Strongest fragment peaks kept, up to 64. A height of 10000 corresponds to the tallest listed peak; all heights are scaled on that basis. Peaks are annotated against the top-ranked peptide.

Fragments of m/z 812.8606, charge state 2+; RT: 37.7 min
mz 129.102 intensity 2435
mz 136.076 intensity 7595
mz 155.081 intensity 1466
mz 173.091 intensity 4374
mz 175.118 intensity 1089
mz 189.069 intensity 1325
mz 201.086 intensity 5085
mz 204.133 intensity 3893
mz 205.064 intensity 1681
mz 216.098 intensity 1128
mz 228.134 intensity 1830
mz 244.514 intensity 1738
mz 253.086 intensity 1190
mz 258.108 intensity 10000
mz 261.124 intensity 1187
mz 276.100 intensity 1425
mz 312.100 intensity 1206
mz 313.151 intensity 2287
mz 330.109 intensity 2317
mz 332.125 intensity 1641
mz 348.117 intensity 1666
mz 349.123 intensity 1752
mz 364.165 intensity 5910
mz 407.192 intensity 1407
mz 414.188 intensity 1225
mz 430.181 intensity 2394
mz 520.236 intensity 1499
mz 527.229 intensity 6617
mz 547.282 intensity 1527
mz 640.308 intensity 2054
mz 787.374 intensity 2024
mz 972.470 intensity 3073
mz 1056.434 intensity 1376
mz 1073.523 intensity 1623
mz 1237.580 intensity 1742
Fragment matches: 204.13 -> y2+ +GK, 364.17 -> y3+ +C[Carbamidomethyl], 527.23 -> y4+ +Y, 640.31 -> y5+ +L, 787.37 -> y6+ +F, 972.47 -> y8+ +GQ, 1073.52 -> y9+ +T, 201.09 -> b2+ +AE, 258.11 -> b3+ +G, 129.10 -> y1-H2O+, 173.09 -> a2+, 189.07 -> internal GM, 136.08 -> imm. Y
Assignment: AEGMYTGQFLYC[Carbamidomethyl]GK (firm)
Monoisotopic mass: 1623.7062 Da; Precursor mass error: +0.3 ppm; Share of listed intensity explained: 62%; Bond coverage: 9 of 13; Measured neutral mass: 1623.707 Da; Cleavage: one end was not made by the enzyme; Order not fixed by the main ion series: A1-E2, M4-Y5, G7-Q8, G13-K14

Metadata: The sample derives from Arabidopsis thaliana. The sample: material: seedlings; genotype: expressing LTi6b-GFP; treatment: control bait LTi6b-GFP; time: 10 days old; extract: GFP-Trap immunoprecipitation, on-bead trypsin digest. Digestion was done with trypsin. These are HCD spectra acquired on Q Exactive.